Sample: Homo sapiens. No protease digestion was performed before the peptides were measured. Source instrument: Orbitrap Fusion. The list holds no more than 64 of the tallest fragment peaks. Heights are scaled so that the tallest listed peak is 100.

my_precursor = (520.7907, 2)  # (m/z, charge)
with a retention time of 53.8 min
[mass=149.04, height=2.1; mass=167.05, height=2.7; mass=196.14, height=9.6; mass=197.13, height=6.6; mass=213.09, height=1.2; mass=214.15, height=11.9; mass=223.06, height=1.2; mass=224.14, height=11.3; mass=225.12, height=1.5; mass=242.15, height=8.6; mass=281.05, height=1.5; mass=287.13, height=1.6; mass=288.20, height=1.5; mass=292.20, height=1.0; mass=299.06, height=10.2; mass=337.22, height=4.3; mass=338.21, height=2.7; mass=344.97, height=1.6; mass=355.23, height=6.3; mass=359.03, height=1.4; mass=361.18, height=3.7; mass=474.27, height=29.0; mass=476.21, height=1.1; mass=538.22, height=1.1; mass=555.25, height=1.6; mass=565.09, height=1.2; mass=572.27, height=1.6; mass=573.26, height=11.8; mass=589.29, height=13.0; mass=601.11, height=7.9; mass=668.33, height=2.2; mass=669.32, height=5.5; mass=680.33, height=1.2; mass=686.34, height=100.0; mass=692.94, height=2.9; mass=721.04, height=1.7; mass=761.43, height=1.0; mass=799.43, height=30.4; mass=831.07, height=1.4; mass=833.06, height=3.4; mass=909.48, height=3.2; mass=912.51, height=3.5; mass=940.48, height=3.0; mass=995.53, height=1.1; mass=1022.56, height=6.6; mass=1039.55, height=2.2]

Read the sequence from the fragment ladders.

Precursor at m/z 520.7907 and 2+, hence neutral mass 1039.567 Da.

y-ion series, C-terminus onward, starting at 19.018 (water plus a proton):
y2 288.20: +269.18 = a mass that would fit L/I + R
y(n) 474.27: +186.07 = a mass that would fit W, or A + D, or E + G
y(n) 589.29: +115.02 = D
y(n) 686.34: +97.05 = P
y(n) 799.43: +113.09 = L/I
y(n) 912.51: +113.08 = L/I
MH+ minus the last y ion: 128.06 = Q

The b ions, taken from the N-terminus, build up from a proton (1.007):
b2 242.15: +241.14 = a mass that would fit L/I + Q
b3 355.23: +113.08 = L/I
b(n) 909.48: +554.25 = an unassigned stretch
Difference between MH+ less water and the last b ion: 113.08 = L/I

Across the two ladders, b 909.48 to the complement of y 288.20: 156.10 = R

What the steps support is QLLPD[gap 186.07]RL; they leave the rest open. Leu and Ile weigh the same, so both are written L.

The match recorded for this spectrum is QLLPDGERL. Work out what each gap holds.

- GE: calculated 186.064, observed 186.07
Total: 1039.566 Da calculated, 1039.567 Da from the precursor.

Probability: 99%
Labelled peaks: 288.20 [y2+] | 474.27 [y4+] | 589.29 [y5+] | 686.34 [y6+] | 799.43 [y7+] | 912.51 [y8+] | 242.15 [b2+] | 355.23 [b3+] | 909.48 [b8+] | 572.27 [y5-NH3+] | 668.33 [y6-H2O+] | 669.32 [y6-NH3+] | 224.14 [b2-H2O+] | 225.12 [b2-NH3+] | 337.22 [b3-H2O+] | 338.21 [b3-NH3+] | 214.15 [a2+] | 213.09 [int. PD] | 555.25 [int. PDGER]